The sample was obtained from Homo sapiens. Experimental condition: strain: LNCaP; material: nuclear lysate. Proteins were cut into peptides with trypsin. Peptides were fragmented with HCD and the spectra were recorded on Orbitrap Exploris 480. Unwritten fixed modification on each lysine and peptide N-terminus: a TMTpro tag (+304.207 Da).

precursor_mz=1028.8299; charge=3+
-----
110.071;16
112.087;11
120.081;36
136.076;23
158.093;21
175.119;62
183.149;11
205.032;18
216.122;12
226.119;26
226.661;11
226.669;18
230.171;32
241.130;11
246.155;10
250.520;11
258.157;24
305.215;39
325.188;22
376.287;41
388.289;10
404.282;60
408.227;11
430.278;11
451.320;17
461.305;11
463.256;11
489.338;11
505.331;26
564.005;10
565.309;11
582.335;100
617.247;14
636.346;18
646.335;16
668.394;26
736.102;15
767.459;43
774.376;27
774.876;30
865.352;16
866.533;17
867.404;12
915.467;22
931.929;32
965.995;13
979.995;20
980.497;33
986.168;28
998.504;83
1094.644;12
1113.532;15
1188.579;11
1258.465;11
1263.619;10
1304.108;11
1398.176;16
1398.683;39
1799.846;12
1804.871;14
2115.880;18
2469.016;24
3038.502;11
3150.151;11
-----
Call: VTYVVLDEADRMFDM[Oxidation]GFEPQVM[Oxidation]R
Estimated confidence: 0.90
Lower-ranked matches: none
PTMs: oxidation on M15 and oxidation on M22
Formula: C129[13C]7H211N31[15N]2O42S3
Theoretical neutral mass: 3083.4727 Da
Precursor error: -1.6 ppm
Matched intensity: 47%
Protein match: Probable ATP-dependent RNA helicase DDX46 (DDX46, Q7L014)
Protein positions: 523-545
Neutral mass: 3083.468 Da
Annotation:
| m/z | ion |
|---|---|
| 112.087 | imm R-NH3 |
| 120.081 | imm F |
| 136.076 | imm Y |
| 158.093 | y1-NH3 |
| 175.119 | y1 |
| 258.157 | y2-CH4SO |
| 305.215 | intact tag |
| 325.188 | internal PQV |
| 376.287 | a1 |
| 404.282 | b1 |
| 463.256 | internal TYVV |
| 505.331 | b2 |
| 582.335 | y5-CH4SO |
| 646.335 | y5 |
| 668.394 | b3 |
| 767.459 | b4 |
| 866.533 | b5 |
| 915.467 | y8-CH4SO |
| 979.995 | b14(2+) |
| 980.497 | b14(2+)+i |
| 1094.644 | b7 |